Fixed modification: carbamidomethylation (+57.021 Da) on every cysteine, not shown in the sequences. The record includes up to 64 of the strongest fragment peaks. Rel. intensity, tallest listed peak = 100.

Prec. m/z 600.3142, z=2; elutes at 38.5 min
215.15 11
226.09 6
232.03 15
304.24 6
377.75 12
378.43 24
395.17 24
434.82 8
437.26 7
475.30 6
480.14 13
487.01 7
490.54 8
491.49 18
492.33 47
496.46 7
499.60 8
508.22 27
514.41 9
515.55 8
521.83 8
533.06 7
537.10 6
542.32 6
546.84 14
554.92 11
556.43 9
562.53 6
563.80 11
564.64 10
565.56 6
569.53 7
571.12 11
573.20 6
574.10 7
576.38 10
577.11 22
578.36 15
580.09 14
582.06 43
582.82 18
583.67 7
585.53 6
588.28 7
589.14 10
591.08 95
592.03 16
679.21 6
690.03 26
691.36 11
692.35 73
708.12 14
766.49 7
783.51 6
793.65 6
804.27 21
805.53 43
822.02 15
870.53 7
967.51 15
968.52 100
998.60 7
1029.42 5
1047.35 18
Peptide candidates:
1. ACYLSINPQK[+6.0201] (99%)
Chemical formula: C46[13C]6H84N14O16S
Matched intensity: 54%
Observed mass: 1198.614 Da
Fragment annotation: y3+ (378.43); y4+ (492.33); y6+ (692.35); y7+ (805.53); y8+ (968.52); b2+ (232.03); b3+ (395.17); b4+ (508.22); b6+ (708.12); b9+ (1047.35); y4-NH3+ (475.30); y5-NH3+ (588.28); b5-H2O+ (577.11); b7-H2O+ (804.27); b9-H2O+ (1029.42); a4+ (480.14); p-H2O++ (591.08)

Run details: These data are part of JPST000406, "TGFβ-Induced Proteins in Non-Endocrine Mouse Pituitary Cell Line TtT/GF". The sample originates from Mus musculus. The digest was prepared with trypsin. Instrument: LTQ Orbitrap. Fragment m/z values are accurate only to about 0.5.